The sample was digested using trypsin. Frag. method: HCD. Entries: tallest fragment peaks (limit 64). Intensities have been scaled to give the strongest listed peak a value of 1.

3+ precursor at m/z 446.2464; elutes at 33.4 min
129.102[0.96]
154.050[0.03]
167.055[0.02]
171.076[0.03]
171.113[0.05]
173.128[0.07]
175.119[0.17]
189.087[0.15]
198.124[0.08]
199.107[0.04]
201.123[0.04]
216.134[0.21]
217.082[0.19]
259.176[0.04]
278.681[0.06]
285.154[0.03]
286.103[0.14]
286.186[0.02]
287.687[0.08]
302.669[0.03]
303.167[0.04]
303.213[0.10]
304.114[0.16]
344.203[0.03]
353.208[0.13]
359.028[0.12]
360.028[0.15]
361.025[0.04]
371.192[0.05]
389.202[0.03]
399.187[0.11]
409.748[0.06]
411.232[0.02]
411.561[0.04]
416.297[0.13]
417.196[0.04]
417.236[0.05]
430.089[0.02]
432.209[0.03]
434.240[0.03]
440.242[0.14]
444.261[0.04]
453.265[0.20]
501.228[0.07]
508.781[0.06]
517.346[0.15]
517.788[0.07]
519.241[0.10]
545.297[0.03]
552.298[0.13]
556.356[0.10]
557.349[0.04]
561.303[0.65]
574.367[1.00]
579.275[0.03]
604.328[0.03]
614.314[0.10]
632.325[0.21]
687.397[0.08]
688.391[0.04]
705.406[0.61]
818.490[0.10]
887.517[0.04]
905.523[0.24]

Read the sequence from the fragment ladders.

The 3+ precursor ion, m/z 446.2464, has neutral mass 1335.717 Da.

We read the y series from the C-terminus, starting from water plus a proton (19.018):
y1 175.119: +156.101 = R
y2 303.213: +128.094 = K
y3 416.297: +113.084 = L/I
y4 517.346: +101.049 = T
y5 574.367: +57.021 = G
y6 705.406: +131.039 = M
y7 818.490: +113.084 = L/I
y8 905.523: +87.033 = S
Spacing between the final y ion and MH+: 431.20 = a gap (residues unknown)

For the b series, read from the N-terminus and start from a proton (1.007):
b2 216.134: +215.127 = tentatively K + S, order unknown
b3 303.167: +87.033 = S
b4 432.209: +129.042 = E
b5 519.241: +87.032 = S
b6 632.325: +113.084 = L/I

Reading, N- to C-terminus: <215.127>SESLMGTLKR (unresolved stretches are given as masses). L = Leu or Ile.

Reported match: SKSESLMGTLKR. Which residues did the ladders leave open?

215.127 = SK (calculated 215.127)
Peptide mass: 1335.718 Da (calculated).

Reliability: 99%
Explained peaks: y1 at 175.12, y2 at 303.21, y3 at 416.30, y4 at 517.35, y4 2+ at 259.18, y5 at 574.37, y5 2+ at 287.69, y6 at 705.41, y6 2+ at 353.21, y7 at 818.49, y7 2+ at 409.75, y8 at 905.52, y8 2+ at 453.27, y9 2+ at 517.79, y10 2+ at 561.30, y11 3+ at 417.24, b2 at 216.13, b3 at 303.17, b4 at 432.21, b5 at 519.24, b6 at 632.33, y2-NH3 at 286.19, y5-H2O at 556.36, y5-H2O 2+ at 278.68, y6-H2O at 687.40, y6-H2O 2+ at 344.20, y8-H2O at 887.52, y8-H2O 2+ at 444.26, y9-H2O 2+ at 508.78, y10-H2O 2+ at 552.30, b2-H2O at 198.12, b2-NH3 at 199.11, b3-H2O at 285.15, b5-H2O at 501.23, b6-H2O at 614.31, a6 at 604.33, precursor-H2O 3+ at 440.24, SL-CO internal at 173.13, SE-CO internal at 189.09, SL internal at 201.12, SE internal at 217.08, SES-H2O internal at 286.10, SES internal at 304.11, SESL internal at 417.20